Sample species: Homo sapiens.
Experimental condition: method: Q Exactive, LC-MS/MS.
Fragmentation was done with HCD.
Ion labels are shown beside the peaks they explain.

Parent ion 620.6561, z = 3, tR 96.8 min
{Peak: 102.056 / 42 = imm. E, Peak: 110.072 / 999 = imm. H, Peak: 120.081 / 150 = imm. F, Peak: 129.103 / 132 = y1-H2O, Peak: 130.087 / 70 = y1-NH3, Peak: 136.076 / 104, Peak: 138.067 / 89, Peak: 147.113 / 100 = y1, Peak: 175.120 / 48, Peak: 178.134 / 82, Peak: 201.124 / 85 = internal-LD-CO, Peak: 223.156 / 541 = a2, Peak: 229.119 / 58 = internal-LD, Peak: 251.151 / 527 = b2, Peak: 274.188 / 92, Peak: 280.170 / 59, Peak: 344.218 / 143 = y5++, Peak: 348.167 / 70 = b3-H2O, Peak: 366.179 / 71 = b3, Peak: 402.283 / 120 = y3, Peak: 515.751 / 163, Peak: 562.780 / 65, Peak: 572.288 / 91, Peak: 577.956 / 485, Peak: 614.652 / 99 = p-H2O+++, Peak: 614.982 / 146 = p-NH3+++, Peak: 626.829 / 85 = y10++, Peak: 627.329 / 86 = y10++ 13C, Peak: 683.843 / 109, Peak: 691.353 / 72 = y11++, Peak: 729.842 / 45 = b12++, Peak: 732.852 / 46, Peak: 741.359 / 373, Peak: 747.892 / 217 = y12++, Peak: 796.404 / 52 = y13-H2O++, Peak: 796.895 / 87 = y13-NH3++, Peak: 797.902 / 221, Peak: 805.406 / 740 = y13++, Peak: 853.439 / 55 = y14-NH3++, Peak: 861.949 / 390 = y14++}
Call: HLDIEAFTMDREVRK - 99%
Molecular formula: C80H130N24O25S
Monoisotopic mass: 1858.9360 Da
Matched intensity: 72%
Source protein: Argininosuccinate synthase (ASS1, P00966)
Precursor neutral mass: 1858.946 Da